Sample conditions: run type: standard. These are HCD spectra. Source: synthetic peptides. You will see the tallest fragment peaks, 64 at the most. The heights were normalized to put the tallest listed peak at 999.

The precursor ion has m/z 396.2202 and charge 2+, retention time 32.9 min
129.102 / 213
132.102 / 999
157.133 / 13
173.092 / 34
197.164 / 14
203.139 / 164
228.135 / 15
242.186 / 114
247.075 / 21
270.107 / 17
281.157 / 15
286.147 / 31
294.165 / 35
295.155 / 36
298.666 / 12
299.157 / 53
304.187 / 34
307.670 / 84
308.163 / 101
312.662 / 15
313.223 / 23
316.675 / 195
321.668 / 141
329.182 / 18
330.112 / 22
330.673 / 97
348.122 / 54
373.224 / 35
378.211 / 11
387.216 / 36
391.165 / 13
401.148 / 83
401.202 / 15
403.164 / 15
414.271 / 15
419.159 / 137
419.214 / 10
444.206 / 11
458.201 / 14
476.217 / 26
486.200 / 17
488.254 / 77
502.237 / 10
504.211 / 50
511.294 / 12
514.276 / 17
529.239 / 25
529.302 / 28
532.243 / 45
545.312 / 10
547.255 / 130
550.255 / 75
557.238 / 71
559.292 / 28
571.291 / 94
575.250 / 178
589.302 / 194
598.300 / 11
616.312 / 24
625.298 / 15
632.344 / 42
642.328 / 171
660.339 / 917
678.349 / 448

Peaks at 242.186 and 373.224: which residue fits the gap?
Taking the difference yields 131.038, in agreement with methionine (M), residue mass 131.040.

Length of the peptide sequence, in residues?
Number of residues: 7.

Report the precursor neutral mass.
Mass (neutral) 790.426 Da, computed as (m/z − 1.00728) × 2.

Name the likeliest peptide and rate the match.
IKMDTAL (0.99)

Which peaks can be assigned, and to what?
132.102 y1, 203.139 y2, 304.187 y3, 419.214 y4, 550.255 y5, 678.349 y6, 242.186 b2, 373.224 b3, 488.254 b4, 589.302 b5, 295.155 b5^2+, 660.339 b6, 330.673 b6^2+, 401.202 y4-H2O, 532.243 y5-H2O, 571.291 b5-H2O, 286.147 b5-H2O^2+, 642.328 b6-H2O, 321.668 b6-H2O^2+, 632.344 a6, 387.216 p-H2O^2+, 173.092 internal TA, 247.075 internal MD, 330.112 internal MDT-H2O, 348.122 internal MDT, 419.159 internal MDTA, 476.217 internal KMDT

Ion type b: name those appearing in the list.
b2, b3, b4, b5 and b6.

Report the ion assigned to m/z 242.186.
The signal at m/z 242.186 corresponds to b2, namely the first 2 residues (IK), charge 1+.

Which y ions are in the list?
y1, y2, y3, y4, y5 and y6.